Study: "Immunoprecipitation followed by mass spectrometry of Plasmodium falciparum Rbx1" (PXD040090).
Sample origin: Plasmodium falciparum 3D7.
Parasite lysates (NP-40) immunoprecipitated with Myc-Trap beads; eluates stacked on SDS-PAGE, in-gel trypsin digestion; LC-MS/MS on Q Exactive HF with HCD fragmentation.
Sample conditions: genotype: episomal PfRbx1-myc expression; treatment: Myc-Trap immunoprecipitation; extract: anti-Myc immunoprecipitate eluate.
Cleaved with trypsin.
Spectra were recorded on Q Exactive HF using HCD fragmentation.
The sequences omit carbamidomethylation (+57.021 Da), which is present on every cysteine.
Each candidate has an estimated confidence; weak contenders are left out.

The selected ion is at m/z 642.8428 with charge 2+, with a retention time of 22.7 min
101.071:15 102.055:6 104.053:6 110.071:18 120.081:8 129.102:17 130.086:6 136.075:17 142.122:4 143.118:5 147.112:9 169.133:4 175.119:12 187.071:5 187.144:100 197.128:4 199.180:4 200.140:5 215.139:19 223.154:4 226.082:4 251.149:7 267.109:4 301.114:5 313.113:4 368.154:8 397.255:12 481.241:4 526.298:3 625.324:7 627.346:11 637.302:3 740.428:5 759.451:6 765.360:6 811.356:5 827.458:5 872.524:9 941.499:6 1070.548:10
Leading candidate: TIENSITEHIK (confident, 99%)
Modified residues: none; Theoretical neutral mass: 1283.6721 Da; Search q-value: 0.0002; Taxon: Plasmodium falciparum; Neutral mass: 1283.671 Da
Peak identities:
y1	147.112
y3	397.255
y4	526.298
y5	627.346
y6	740.428
y7	827.458
y8	941.499
y9	1070.548
b2	215.139
y1-H2O	129.102
y1-NH3	130.086
b2-H2O	197.128
a2	187.144
HI-CO internal	223.154
HI internal	251.149
EH internal	267.109
TEH internal	368.154
ITEH internal	481.241
immonium E	102.055
immonium H	110.071